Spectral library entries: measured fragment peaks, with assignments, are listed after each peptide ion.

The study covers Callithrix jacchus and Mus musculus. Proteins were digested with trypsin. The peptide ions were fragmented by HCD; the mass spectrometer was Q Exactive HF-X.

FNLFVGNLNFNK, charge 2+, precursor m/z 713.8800
101.071 8
102.055 4
110.071 18
120.081 100 immonium F
129.102 14 y1-H2O
130.086 6 y1-NH3
132.102 6
134.027 7
136.076 16
143.118 6
147.113 9 y1
157.133 10
159.092 5
173.128 9
175.119 10
183.113 4
183.149 4
185.128 8
185.165 11
187.144 6
189.123 7
197.128 5
199.107 5
199.181 5
200.140 4
201.123 13
207.113 10
212.547 9
213.159 8
215.138 6
217.098 4
217.134 4
227.102 10
228.133 6
229.117 6
233.164 6
237.135 6
244.166 4
249.123 4
258.145 5
261.158 5 y2
262.118 27 b2
268.165 4
286.176 4
294.148 4
304.207 7
330.174 4
375.199 8 b3
415.221 10
508.218 4
525.301 18
623.245 5
636.334 4
672.247 4
806.414 8 y7
835.299 7
848.446 4
880.516 5
888.450 4
905.481 6 b8
982.381 8
985.521 8
1052.552 5 y9
1071.630 4
Estimated confidence: confident

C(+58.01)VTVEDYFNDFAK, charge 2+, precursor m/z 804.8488
112.051 10
120.081 48 immonium F
129.102 26 y1-H2O
130.086 11 y1-NH3
134.027 16 a1
136.076 26 immonium Y
147.113 20 y1
152.056 58
155.081 7
159.092 9
173.092 7
173.128 42
175.119 25
183.149 9
186.123 10
199.180 6
201.123 28 y2-NH3
202.082 8
211.144 6
215.083 7
215.138 7
217.134 7
218.151 6 y2
233.095 100 a2
243.133 7
247.111 21
258.145 7
261.090 42 b2
275.106 9
326.116 9
332.088 15
344.126 42 b3-H2O
348.190 7 y3-NH3
362.137 26 b3
365.217 11 y3
443.193 9 b4-H2O
476.273 12
480.243 7 y4
495.266 13
542.828 10
545.306 13
594.289 12 y5
680.834 8
694.358 8
741.355 17 y6
765.390 10
787.435 13
820.458 7
878.474 8
902.455 27
904.418 16 y7
942.496 13
975.529 15
1001.529 32
1016.570 7
1019.446 20 y8
1071.566 7
1090.558 7
1114.608 15
1148.486 35 y9
1247.553 10 y10
1248.578 7
1348.620 16
1349.606 14
Estimated confidence: confident